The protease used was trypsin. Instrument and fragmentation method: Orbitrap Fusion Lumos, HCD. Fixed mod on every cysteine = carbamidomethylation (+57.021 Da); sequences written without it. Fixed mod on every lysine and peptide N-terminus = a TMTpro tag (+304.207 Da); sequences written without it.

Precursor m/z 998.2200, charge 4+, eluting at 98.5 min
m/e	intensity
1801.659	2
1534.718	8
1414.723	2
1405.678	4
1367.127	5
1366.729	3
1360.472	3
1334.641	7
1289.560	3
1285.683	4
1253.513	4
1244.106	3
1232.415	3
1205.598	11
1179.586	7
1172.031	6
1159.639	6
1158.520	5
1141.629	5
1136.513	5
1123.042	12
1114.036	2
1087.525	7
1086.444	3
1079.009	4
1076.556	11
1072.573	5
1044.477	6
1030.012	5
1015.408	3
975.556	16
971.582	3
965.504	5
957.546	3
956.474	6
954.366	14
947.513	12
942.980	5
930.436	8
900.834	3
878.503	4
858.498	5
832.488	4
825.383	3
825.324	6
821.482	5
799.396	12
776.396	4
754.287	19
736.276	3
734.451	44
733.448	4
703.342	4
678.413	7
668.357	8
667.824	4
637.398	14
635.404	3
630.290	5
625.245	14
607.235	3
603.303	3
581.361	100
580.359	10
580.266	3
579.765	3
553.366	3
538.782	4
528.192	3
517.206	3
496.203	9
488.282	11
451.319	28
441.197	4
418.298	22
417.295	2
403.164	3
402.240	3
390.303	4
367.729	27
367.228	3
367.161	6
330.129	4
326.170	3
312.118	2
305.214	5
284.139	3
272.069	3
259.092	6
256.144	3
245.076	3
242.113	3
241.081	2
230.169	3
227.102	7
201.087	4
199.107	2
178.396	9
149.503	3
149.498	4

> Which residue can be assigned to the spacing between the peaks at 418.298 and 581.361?
Observed difference: 163.063. Matching residue: tyrosine (Y). Residue mass: 163.063.

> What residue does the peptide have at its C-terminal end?
Lysine, symbol K.

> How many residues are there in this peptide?
It contains 31 residues.

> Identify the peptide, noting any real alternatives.
#1 LYPPGDEEEAELADSSGLYHEGS[Phospho]PSPGSPWK (confidence 90%)
#2 LYPPGDEEEAELADSSGLYHEGSPS[Phospho]PGSPWK (confidence 5%)

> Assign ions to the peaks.
201.087 -> int(EA), 241.081 -> int(EE-H2O), 242.113 -> int(SPG), 245.076 -> int(DE), 256.144 -> int(PW-CO), 259.092 -> int(EE), 284.139 -> int(PW), 305.214 -> whole tag, 312.118 -> int(EEA-H2O), 330.129 -> int(EEA), 367.161 -> int(PPGD), 367.729 -> y3^2, 390.303 -> a1, 402.240 -> y4-H2O^2, 418.298 -> b1, 451.319 -> y1, 488.282 -> y6^2, 496.203 -> int(PPGDE), 528.192 -> int(PGDEE), 553.366 -> a2, 581.361 -> b2, 625.245 -> int(PPGDEE), 637.398 -> y2, 678.413 -> b3, 734.451 -> y3, 776.396 -> y12-H3PO4^2, 821.482 -> y4, 825.383 -> y12^2, 832.488 -> b5, 878.503 -> y5, 942.980 -> y15-H3PO4^2, 947.513 -> b6, 957.546 -> y6-H2O, 975.556 -> y6, 1030.012 -> y17-H3PO4^2, 1076.556 -> b7, 1079.009 -> y17^2, 1087.525 -> y18-H3PO4^2, 1123.042 -> y19-H3PO4^2, 1136.513 -> y18^2, 1141.629 -> y8-H2O, 1159.639 -> y8, 1172.031 -> y19^2, 1179.586 -> y20-H3PO4^2, 1205.598 -> b8, 1244.106 -> y21-H3PO4^2, 1285.683 -> y10-H3PO4, 1334.641 -> b9, 1367.127 -> b23-H3PO4^2, 1405.678 -> b10, 1414.723 -> y11-H3PO4, 1534.718 -> b11

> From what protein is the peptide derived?
NFATC2-interacting protein (NFATC2IP, Q8NCF5), residues 146 to 176.